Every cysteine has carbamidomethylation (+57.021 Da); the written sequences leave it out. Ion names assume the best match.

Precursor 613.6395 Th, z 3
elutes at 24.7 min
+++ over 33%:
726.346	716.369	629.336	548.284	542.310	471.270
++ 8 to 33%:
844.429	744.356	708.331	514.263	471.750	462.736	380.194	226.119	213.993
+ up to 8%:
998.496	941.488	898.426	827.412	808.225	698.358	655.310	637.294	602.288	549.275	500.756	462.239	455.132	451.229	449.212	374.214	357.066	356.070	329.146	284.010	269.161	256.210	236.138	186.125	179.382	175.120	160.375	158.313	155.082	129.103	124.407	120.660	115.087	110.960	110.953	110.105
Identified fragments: y1 175.120, y3 374.214, y4 471.270, y4++ 236.138, y5 542.310, y6 629.336, y7 716.369, y8 844.429, y9 941.488, y10 998.496, y11++ 548.284, b6 602.288, b8 744.356, b10 898.426, y7-H2O 698.358, y8-NH3 827.412, y9-H2O++ 462.239, y9-NH3++ 462.736, b7-H2O 655.310, b8-H2O 726.346, int PG 155.082, int GK 186.125, int PQ 226.119, int GEAA 329.146, int PGPQ 380.194
Putative peptide: ETGKGEAAPGPQSSAPAQR
Estimated confidence: 0.99
Not ruled out: none
Formula: C75H123N25O29
Calculated monoisotopic mass: 1837.8919 Da
Backbone bonds with an ion: 11 of 18
Protein: Protein phosphatase 1 regulatory subunit 15A (PPP1R15A, O75807)
Residues: 278-296
Neutral mass: 1837.897 Da
Order taken from the database: E1-E6, A17-Q18

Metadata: Source organism: Homo sapiens. Cleaved with trypsin. The spectra were recorded with HCD fragmentation.